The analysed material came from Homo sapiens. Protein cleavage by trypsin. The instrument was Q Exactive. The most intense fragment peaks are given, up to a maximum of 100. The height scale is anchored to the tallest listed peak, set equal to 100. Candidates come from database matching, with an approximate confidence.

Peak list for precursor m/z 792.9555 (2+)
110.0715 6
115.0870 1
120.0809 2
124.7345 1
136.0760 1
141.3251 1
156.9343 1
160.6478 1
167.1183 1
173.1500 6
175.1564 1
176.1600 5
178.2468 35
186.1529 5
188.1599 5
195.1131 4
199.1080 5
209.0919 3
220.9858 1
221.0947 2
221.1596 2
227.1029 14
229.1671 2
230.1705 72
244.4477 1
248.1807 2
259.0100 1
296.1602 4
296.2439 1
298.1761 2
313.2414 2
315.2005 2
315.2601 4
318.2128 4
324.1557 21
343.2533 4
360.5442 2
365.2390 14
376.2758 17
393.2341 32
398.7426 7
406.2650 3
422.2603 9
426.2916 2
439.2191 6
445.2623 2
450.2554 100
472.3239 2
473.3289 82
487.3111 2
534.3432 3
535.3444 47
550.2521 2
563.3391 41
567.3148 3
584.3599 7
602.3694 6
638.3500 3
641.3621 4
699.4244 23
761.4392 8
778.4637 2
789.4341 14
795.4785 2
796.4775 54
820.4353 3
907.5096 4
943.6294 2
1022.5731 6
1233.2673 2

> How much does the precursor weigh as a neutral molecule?
From (m/z − 1.00728) × 2 we get 1583.896 Da.

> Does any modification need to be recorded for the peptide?
Yes, the following: a TMT 6/10/11-plex tag on the N-terminus and a TMT 6/10/11-plex tag on K10.

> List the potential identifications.
(+229.16)-YGIPEPPEPK(+229.16) (secure)

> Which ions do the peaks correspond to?
136.0760: imm. Y
167.1183: internal PP-28
195.1131: internal PP
199.1080: internal PE-28
209.0919: internal PE-18
227.1029: internal PE
230.1705: whole tag
324.1557: internal PEP
365.2390: a1
376.2758: y1
393.2341: b1
398.7426: y5^2
422.2603: a2
450.2554: b2
473.3289: y2
535.3444: a3
550.2521: internal PEPPE
563.3391: b3
584.3599: y3-18
602.3694: y3
699.4244: y4
761.4392: a5
778.4637: y5-18
789.4341: b5
796.4775: y5
907.5096: y6-18
1022.5731: y7

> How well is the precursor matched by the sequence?
Computed m/z 792.9555, giving 0.0 ppm error.

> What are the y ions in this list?
y1, y2, y3, y4, y5 and y7.

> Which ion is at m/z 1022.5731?
The m/z 1022.5731 peak is y7, meaning the last 7 residues (PEPPEPK), charge 1+.